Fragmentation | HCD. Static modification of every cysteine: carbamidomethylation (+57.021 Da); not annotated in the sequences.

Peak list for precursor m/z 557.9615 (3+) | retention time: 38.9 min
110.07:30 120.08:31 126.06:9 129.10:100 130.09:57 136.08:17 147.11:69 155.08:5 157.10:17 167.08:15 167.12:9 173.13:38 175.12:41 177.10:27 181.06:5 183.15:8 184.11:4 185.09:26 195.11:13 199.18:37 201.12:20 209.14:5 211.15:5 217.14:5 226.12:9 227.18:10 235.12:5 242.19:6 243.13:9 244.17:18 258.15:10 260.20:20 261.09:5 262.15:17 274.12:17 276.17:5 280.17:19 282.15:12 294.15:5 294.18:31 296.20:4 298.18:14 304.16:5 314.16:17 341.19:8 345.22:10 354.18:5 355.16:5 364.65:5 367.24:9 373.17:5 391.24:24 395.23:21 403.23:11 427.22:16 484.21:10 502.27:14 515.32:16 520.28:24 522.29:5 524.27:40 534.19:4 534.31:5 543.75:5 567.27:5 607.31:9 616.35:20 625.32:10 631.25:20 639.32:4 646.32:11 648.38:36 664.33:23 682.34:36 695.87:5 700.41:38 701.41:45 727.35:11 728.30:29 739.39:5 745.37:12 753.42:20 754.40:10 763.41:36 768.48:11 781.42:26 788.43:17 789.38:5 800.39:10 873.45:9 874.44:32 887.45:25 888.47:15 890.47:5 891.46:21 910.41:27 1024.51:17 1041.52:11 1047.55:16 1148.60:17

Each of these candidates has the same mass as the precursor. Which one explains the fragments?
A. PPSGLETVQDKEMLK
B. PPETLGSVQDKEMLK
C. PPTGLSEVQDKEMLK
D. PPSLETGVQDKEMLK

D

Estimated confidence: 0.99
Peak annotations: 129.10: y1-H2O | 130.09: y1-NH3 | 147.11: y1 | 167.12: a2 | 177.10: b2-H2O | 195.11: b2 | 242.19: y2-H2O | 258.15: internal TGV | 260.20: y2 | 280.17: internal PSL-H2O | 282.15: b3 | 298.18: internal PSL | 355.16: internal DKE-H2O | 367.24: a4 | 373.17: internal DKE | 391.24: y3 | 395.23: b4 | 427.22: internal PSLE | 502.27: y4-H2O | 520.28: y4 | 524.27: b5 | 607.31: b6-H2O | 625.32: b6 | 648.38: y5 | 664.33: b7-H2O | 682.34: b7 | 695.87: y12^2 | 739.39: y13^2 | 753.42: a8 | 763.41: y6 | 781.42: b8 | 873.45: y7-H2O | 874.44: y7-NH3 | 891.46: y7 | 1024.51: b10 | 1047.55: y9 | 1148.60: y10